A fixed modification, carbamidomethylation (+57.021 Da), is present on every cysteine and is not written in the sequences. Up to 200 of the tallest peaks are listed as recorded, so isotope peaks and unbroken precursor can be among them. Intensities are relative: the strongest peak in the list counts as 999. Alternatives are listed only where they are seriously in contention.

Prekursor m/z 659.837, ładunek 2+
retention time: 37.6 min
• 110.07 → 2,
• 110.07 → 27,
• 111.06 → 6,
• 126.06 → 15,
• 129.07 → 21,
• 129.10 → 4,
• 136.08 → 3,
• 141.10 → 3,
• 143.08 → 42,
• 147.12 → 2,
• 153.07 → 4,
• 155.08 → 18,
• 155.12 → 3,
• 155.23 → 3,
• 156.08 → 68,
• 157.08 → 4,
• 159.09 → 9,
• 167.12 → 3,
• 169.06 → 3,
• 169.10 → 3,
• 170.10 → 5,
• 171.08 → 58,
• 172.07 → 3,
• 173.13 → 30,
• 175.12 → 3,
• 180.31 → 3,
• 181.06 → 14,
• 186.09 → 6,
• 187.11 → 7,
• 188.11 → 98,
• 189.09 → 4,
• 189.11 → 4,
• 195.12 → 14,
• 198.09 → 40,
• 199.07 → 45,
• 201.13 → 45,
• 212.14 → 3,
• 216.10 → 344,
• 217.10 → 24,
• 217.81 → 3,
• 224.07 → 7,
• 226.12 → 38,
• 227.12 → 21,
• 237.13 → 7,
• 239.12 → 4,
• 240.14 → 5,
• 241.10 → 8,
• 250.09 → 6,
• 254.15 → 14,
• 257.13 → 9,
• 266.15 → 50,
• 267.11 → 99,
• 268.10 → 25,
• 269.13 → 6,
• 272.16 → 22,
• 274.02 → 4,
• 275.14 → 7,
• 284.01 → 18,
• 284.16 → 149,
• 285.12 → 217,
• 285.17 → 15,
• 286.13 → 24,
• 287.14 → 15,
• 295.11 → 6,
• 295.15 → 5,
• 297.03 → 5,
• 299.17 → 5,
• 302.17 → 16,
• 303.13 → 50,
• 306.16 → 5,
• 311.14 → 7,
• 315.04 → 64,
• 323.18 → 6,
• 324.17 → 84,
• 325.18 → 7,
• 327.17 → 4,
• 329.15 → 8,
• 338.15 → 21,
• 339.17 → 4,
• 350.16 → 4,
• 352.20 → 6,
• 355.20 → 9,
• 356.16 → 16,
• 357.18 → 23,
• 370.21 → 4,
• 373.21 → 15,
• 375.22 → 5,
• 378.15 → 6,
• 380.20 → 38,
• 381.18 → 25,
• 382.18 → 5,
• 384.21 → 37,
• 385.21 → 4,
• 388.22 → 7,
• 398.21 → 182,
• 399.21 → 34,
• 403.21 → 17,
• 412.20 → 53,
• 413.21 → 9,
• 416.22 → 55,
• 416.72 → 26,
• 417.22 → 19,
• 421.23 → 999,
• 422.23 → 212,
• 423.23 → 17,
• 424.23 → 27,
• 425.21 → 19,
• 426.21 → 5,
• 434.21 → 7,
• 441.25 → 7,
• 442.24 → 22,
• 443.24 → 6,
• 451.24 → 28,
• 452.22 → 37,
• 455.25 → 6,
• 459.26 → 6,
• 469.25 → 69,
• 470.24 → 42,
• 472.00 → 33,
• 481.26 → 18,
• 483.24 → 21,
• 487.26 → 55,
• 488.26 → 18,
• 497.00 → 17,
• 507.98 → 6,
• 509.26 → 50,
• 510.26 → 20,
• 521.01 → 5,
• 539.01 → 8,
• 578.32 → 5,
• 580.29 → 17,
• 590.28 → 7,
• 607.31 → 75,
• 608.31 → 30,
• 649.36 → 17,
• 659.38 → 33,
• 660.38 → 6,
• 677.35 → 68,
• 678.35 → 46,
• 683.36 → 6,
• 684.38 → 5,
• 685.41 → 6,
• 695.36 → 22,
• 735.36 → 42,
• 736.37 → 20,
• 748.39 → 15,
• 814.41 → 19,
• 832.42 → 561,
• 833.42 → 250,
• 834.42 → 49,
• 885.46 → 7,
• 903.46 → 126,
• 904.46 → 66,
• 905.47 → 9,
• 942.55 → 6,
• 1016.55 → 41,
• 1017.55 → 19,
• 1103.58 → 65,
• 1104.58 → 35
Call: NTSLAPGAWPPAH
Probability: 99%
Runners-up: n/a
Molecular formula: C60H87N17O17; Calculated mass: 1317.6466 Da; Share of listed intensity explained: 79%; Bond coverage: 10 of 12; Protein's organism: Homo sapiens; Neutral mass: 1317.659 Da; Stretches of unproven order: N1-T2, G7-A8
Annotation: 156.08 is y1, 227.12 is y2, 324.17 is y3, 421.23 is y4, 607.31 is y5, 735.36 is y7, 832.42 is y8, 416.72 is y8^2, 903.46 is y9, 1016.55 is y10, 1103.58 is y11, 216.10 is b2, 303.13 is b3, 416.22 is b4, 487.26 is b5, 306.16 is y3-18, 403.21 is y4-18, 198.09 is b2-18, 199.07 is b2-17, 285.12 is b3-18, 398.21 is b4-18, 469.25 is b5-18, 470.24 is b5-17, 188.11 is a2, 275.14 is a3, 388.22 is a4, 459.26 is a5, 129.07 is int. GA, 141.10 is int. AP-28, 155.08 is int. PG, 167.12 is int. PP-28, 169.10 is int. AP, 171.08 is int. TS-18, 173.13 is int. SL-28, 189.09 is int. TS, 195.12 is int. PP, 201.13 is int. SL, 226.12 is int. APG, 254.15 is int. SLA-18, 266.15 is int. PPA, 272.16 is int. SLA, 284.16 is int. TSL-18, 302.17 is int. TSL, 373.21 is int. TSLA, 412.20 is int. PGAW, 509.26 is int. PGAWP, 110.07 is immonium H, 159.09 is immonium W, 157.08 is y1 13C, 189.11 is a2 13C, 217.10 is b2 13C, 285.17 is int. TSL-18 13C, 286.13 is b3-18 13C, 325.18 is y3 13C, 399.21 is b4-18 13C, 413.21 is int. PGAW 13C, 417.22 is y8^2 13C, 422.23 is y4 13C, 423.23 is y4 13C2, 488.26 is b5 13C, 510.26 is int. PGAWP 13C, 736.37 is y7 13C, 833.42 is y8 13C, 834.42 is y8 13C2, 904.46 is y9 13C, 905.47 is y9 13C2, 1017.55 is y10 13C, 1104.58 is y11 13C

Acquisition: The sample was sourced from Homo sapiens. Which fragmentation method? HCD.